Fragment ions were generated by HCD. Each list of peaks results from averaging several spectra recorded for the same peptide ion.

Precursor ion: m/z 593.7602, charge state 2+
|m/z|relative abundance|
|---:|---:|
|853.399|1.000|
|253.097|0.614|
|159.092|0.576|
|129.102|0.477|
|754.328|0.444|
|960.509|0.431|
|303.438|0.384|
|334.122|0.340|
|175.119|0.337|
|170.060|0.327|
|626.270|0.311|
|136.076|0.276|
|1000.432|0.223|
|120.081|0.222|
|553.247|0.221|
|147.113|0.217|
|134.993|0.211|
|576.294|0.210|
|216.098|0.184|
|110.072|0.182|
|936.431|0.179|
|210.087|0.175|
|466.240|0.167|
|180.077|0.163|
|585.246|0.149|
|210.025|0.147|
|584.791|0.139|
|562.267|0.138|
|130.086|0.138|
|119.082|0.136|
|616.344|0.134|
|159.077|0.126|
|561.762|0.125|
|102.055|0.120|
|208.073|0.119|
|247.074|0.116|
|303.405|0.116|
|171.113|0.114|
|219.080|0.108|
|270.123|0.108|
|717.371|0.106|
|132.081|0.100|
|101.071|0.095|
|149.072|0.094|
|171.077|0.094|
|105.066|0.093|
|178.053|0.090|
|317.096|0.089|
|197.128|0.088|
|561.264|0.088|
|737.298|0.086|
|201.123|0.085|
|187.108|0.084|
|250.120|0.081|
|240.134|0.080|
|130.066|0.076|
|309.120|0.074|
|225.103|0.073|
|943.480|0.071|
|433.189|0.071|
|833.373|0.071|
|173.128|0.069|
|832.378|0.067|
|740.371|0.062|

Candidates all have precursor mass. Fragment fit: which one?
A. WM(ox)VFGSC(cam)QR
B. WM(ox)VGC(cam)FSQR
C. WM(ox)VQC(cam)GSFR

The answer is C, WM(ox)VQC(cam)GSFR. Series b and y, matched ions: 6 for A, 6 for B and 8 for C.

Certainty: 99%
Annotation: imm Q 101.071, imm F 120.081, imm W 159.092, y1 175.119, b2-CH4SO 270.123, b2 334.122, b3 433.189, y4 466.240, parent-CH4SO++ 561.762, parent-CH4SO++ 13C 562.267, parent-NH3++ 585.246, y5 626.270, y6-NH3 737.298, y6 754.328, y7 853.399, y8-CH4SO 936.431, y8 1000.432